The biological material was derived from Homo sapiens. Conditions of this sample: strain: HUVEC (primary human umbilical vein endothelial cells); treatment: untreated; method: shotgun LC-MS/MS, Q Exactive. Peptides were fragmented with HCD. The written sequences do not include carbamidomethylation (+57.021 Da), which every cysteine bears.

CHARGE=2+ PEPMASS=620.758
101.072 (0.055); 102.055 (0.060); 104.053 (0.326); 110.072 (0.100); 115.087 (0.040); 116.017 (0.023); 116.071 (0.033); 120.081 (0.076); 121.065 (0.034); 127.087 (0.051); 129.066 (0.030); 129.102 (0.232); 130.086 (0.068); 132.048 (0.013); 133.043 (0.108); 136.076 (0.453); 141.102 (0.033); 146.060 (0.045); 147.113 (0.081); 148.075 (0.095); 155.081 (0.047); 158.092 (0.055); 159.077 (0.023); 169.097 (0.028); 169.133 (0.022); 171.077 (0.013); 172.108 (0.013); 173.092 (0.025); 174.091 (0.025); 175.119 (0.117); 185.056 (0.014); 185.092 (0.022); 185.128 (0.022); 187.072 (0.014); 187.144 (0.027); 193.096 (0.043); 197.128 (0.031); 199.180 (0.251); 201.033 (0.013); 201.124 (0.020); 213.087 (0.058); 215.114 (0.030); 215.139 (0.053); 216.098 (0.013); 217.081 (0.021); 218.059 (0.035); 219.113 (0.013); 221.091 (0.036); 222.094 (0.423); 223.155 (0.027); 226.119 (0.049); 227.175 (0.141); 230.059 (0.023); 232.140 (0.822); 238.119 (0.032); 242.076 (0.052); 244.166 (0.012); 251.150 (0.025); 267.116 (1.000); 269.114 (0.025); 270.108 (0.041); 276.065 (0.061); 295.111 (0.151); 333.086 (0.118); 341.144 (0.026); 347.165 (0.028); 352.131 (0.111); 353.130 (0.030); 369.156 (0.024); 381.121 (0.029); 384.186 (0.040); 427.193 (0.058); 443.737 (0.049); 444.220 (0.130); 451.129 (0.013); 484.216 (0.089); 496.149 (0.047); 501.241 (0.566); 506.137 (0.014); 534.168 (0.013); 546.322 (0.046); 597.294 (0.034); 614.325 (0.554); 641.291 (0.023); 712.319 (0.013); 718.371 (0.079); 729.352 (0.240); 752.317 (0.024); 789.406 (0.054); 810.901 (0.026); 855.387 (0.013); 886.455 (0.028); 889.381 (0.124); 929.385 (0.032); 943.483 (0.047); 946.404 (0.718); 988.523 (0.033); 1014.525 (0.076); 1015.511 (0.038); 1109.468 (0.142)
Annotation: y(1) +R (175.119) | y(2) +G (232.140) | y(3) +D (347.165) | y(4) +P (444.220) | y(5) +G (501.241) | y(6) +L (614.325) | y(7) +D (729.352) | y(8) +C (889.381) | y(9) +G (946.404) | y(10) +Y (1109.468) | b(2) +MY (295.111) | b(3) +G (352.131) | y(1)-NH3 (158.092) | y(2)-NH3 (215.114) | y(4)-NH3 (427.193) | y(5)-NH3 (484.216) | y(6)-NH3 (597.294) | y(7)-NH3 (712.319) | y(9)-NH3 (929.385) | a(2) (267.116) | GP-CO internal (127.087) | GP internal (155.081) | PD-CO internal (185.092) | YG-CO internal (193.096) | PD internal (213.087) | GC internal (218.059) | YG internal (221.091) | GPD internal (270.108) | CD internal (276.065) | GCD internal (333.086) | YGC internal (381.121) | YGCD internal (496.149) | Imm-M (104.053) | Imm-C(cam) (133.043) | Imm-Y (136.076)
Best hit: MYGCDLGPDGR (secure)
Modified residues: only the fixed ones; Elemental formula: C50H77N15O18S2; Monoisotopic mass: 1239.5012 Da; Observed mass: 1239.501 Da
Likely interfering peptide: ILAGPAGDSNVVK, 2+, precursor 620.85. Ions: y(1) (147.113) | b(2) (227.175) | y(5) (546.322) | y(7) (718.371) | y(8) (789.406) | y(10) (943.483) | y(11) (1014.525)